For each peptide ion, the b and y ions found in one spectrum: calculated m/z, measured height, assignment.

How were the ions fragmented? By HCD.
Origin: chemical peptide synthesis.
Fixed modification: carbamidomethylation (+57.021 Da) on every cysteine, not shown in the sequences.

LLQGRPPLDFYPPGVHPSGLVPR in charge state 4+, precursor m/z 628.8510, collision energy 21
227.175 41 b2
355.234 9 b3
363.219 2 y7++
404.900 17 y12+++
431.748 1 y8++
438.277 2 b8++
459.254 3 y13+++
495.790 3 b9++
558.320 8 y11++
569.324 9 b10++
606.846 66 y12++
649.016 4 y18+++
650.856 9 b11++
688.378 6 y13++
701.050 1 y19+++
720.057 36 y20+++
725.430 3 y7
761.912 3 y14++
762.743 100 y21+++
800.438 6 y22+++
819.425 2 y15++
990.573 1 b9
1137.641 2 b10
1300.705 2 b11

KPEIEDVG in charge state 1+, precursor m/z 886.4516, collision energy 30
175.108 3 y2
226.155 33 b2
355.198 44 b3
468.282 68 b4
532.261 5 y5
597.324 47 b5
712.351 87 b6
758.357 38 y7
811.420 100 b7

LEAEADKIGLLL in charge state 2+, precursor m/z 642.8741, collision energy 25
132.102 10 y1
243.134 81 b2
245.186 38 y2
314.171 22 b3
415.292 3 y4
443.214 16 b4
464.243 1 b9++
514.251 5 b5
520.785 11 b10++
521.811 8 y10++
528.376 4 y5
577.327 17 b11++
586.332 6 y11++
629.278 8 b6
656.471 7 y6
757.373 4 b7
771.497 25 y7
842.535 47 y8
870.457 8 b8
927.478 9 b9
971.577 26 y9
1040.562 59 b10
1042.614 100 y10
1153.646 9 b11
1171.657 7 y11

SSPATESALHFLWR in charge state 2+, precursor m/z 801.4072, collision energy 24
175.071 1 b2
175.119 4 y1
272.124 2 b3
343.161 3 b4
361.198 5 y2
444.209 2 b5
474.282 5 y3
573.251 2 b6
621.351 9 y4
630.330 7 y10++
660.284 1 b7
714.375 100 y12++
731.321 2 b8
757.891 5 y13++
758.410 16 y5
844.405 2 b9
871.494 7 y6
942.531 6 y7
981.464 4 b10
1029.563 12 y8
1128.532 3 b11
1158.605 7 y9
1241.616 3 b12
1259.653 6 y10
1330.690 3 y11
1427.695 3 b13

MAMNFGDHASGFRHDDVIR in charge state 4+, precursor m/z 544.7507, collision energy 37
175.119 37 y1
203.085 40 b2
288.203 2 y2
334.125 3 b3
377.696 2 y6++
387.271 45 y3
455.746 2 y7++
470.573 22 y12+++
502.298 32 y4
508.915 4 y13+++
527.922 12 y14+++
529.281 1 y8++
557.791 11 y9++
576.945 28 y15+++
601.307 45 y10++
614.959 16 y16+++
617.325 9 y5
636.826 61 y11++
658.639 7 y17+++
682.318 2 y18+++
705.355 100 y12++
754.384 17 y6
762.869 17 y13++
791.379 72 y14++
864.914 39 y15++
921.935 35 y16++
987.455 2 y17++